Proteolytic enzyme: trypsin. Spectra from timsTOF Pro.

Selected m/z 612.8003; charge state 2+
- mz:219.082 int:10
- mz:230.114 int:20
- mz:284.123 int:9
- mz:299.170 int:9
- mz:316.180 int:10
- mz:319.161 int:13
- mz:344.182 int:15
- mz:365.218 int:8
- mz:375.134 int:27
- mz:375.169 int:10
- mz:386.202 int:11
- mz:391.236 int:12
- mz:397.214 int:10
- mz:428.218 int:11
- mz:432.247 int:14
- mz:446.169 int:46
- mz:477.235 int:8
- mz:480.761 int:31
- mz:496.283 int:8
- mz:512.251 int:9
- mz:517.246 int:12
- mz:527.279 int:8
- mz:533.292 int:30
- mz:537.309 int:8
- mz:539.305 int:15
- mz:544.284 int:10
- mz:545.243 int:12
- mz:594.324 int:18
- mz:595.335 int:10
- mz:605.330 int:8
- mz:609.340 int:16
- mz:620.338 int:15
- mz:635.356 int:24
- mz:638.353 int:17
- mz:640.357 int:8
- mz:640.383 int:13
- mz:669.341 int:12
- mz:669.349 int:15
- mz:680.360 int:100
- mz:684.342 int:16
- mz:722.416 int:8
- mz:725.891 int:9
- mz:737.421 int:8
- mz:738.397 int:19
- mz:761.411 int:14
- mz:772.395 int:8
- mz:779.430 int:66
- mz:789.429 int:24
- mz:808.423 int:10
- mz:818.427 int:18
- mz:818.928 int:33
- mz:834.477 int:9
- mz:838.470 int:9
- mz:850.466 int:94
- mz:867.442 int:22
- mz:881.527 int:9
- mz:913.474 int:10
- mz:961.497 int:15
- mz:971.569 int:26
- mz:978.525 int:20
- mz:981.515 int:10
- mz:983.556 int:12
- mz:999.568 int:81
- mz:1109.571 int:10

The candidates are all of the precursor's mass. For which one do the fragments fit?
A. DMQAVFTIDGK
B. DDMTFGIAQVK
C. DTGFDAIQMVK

A, namely DMQAVFTIDGK. The counts of b and y ions that match are 11 for A, 2 for B and 1 for C.

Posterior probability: 99%
Interpreted peaks: {"319.16": "y3", "432.25": "y4", "533.29": "y5", "680.36": "y6", "779.43": "y7", "850.47": "y8", "978.53": "y9", "1109.57": "y10", "375.13": "b3", "446.17": "b4", "545.24": "b5", "761.41": "y7-H2O", "961.50": "y9-NH3", "480.76": "y9-H2O++", "219.08": "a2", "517.25": "a5", "299.17": "int. QAV", "477.24": "int. FTID"}